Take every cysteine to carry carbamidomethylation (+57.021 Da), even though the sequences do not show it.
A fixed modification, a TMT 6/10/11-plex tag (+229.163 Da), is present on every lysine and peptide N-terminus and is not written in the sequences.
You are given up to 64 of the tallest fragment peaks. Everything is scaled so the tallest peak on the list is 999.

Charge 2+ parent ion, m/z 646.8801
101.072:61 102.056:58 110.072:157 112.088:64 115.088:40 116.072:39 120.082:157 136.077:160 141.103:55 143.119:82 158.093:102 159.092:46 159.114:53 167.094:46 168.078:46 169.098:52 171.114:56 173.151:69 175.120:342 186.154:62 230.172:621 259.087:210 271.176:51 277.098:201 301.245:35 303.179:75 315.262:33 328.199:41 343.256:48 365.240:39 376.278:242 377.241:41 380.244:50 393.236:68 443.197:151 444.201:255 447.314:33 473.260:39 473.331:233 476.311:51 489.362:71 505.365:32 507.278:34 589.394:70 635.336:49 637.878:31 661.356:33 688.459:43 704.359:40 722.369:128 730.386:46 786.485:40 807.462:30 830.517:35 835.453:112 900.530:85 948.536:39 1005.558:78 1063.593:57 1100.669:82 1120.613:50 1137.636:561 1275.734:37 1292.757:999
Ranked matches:
#1 YNGASLLGLR (near certain)
Monoisotopic mass: 1291.7451 Da
Share of listed intensity explained: 44%
Backbone bonds with an ion: 8 of 9
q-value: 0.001
Source protein: Phosphate acyltransferase (plsX, Q0K8L8)
Position in protein: 284-293
Protein's organism: Cupriavidus necator
Order taken from the database: G3-A4
Annotated peaks: 112.088 is imm R-NH3, 136.077 is imm Y, 158.093 is y1-NH3, 175.120 is y1, 230.172 is intact tag, 271.176 is y2-NH3, 328.199 is y3-NH3, 393.236 is b1, 507.278 is b2, 635.336 is b4, 637.878 is p-H2O++, 704.359 is b5-H2O, 722.369 is b5, 786.485 is y8, 807.462 is a6, 835.453 is b6, 900.530 is y9, 948.536 is b7, 1005.558 is b8, 1292.757 is p

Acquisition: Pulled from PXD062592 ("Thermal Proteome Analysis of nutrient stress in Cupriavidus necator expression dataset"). Taxon: Cupriavidus necator H16. Experimental condition: strain: H16; material: cells. Protein digestion was performed with trypsin. The instrument in this experiment was Q Exactive. Processing: isotope clusters collapsed and converted to charge 1; other peaks left as measured.